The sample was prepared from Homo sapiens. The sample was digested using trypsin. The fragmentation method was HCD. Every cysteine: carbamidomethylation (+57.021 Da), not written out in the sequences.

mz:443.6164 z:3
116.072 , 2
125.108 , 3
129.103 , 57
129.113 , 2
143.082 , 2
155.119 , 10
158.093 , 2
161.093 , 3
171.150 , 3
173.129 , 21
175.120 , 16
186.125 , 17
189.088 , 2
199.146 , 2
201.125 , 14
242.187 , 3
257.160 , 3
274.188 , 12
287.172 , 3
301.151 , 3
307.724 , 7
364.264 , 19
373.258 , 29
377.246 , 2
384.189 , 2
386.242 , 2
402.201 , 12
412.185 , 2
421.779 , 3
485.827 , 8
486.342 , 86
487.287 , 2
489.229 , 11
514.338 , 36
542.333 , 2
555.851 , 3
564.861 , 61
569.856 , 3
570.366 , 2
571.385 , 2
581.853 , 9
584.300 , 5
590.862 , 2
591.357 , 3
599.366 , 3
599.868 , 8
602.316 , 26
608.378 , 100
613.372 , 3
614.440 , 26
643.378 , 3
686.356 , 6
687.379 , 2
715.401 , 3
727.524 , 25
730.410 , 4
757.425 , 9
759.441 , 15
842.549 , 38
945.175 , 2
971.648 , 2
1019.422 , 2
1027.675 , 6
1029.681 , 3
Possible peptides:
1. LSTGKDLKLVVR (confidence 0.99)
Modifications: none
Monoisotopic mass: 1327.8187 Da
Error: +6.5 ppm
Matched intensity: 78%
Source protein: Ubiquitin domain-containing protein 2 (UBTD2, Q8WUN7)
Taxon: Homo sapiens
Stretches of unproven order: none
Assigned peaks: imm R at 129.113, y1-NH3 at 158.093, int ST-CO at 161.093, int VV-CO at 171.150, a2 at 173.129, y1 at 175.120, int GK at 186.125, int ST at 189.088, int VV at 199.146, b2 at 201.125, int LK at 242.187, y2-NH3 at 257.160, y2 at 274.188, int TGK at 287.172, int GKD at 301.151, y5²⁺ at 307.724, y6²⁺ at 364.264, y3 at 373.258, int TGKD at 402.201, y7²⁺ at 421.779, y8²⁺ at 485.827, y4 at 486.342, b5 at 487.287, y9²⁺ at 514.338, y10-H2O²⁺ at 555.851, y10²⁺ at 564.861, b6-H2O at 584.300, y11-H2O²⁺ at 599.366, y11-NH3²⁺ at 599.868, b6 at 602.316, y11²⁺ at 608.378, y5 at 614.440, b7 at 715.401, y6 at 727.524, y7 at 842.549, y9 at 1027.675